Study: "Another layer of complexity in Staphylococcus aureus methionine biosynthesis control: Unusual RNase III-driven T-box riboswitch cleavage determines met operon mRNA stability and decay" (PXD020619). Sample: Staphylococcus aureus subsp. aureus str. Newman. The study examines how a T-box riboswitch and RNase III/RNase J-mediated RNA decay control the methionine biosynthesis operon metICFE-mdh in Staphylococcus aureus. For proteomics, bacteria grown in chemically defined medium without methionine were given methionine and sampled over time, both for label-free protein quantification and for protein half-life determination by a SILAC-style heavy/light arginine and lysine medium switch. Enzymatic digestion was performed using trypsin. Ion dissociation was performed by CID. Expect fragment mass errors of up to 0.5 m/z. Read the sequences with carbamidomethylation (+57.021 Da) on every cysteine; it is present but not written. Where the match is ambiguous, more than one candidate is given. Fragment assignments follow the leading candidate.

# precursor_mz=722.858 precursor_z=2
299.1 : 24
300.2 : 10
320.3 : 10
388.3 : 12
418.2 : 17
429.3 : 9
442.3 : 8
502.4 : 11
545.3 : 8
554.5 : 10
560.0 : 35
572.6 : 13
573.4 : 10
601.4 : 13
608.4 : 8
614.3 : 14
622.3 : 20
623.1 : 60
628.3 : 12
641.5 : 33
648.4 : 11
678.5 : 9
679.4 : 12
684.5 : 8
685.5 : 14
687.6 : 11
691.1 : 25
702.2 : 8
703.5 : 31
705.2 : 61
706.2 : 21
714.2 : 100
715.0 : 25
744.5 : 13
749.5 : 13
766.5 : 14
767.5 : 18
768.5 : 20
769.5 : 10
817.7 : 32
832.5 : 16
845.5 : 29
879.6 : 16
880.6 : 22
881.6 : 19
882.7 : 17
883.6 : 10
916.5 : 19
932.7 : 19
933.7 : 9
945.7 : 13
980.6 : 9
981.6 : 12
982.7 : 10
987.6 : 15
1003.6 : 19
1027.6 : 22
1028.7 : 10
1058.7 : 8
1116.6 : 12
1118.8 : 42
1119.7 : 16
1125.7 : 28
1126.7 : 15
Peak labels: 388.3 = y3 +K(+8.01)PK(+8.01), 703.5 = y6 +PAF, 817.7 = y7 +N, 932.7 = y8 +D, 1003.6 = y9 +A, 502.4 = y9^2, 1118.8 = y10 +D, 560.0 = y10^2, 641.5 = y11^2 +Y, 442.3 = b3 +YYD, 628.3 = b5 +AD, 714.2 = parent-H2O^2, 933.7 = y8 iso1, 1119.7 = y10 iso1
Sequence: YYDADNPAFK(+8.01)PK(+8.01)
Probability: 99%
Molecular formula: C55[13C]12H93N11[15N]4O20
Theoretical neutral mass: 1443.7005 Da
Bond coverage: 7 of 11
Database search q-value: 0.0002
Taxon: Staphylococcus aureus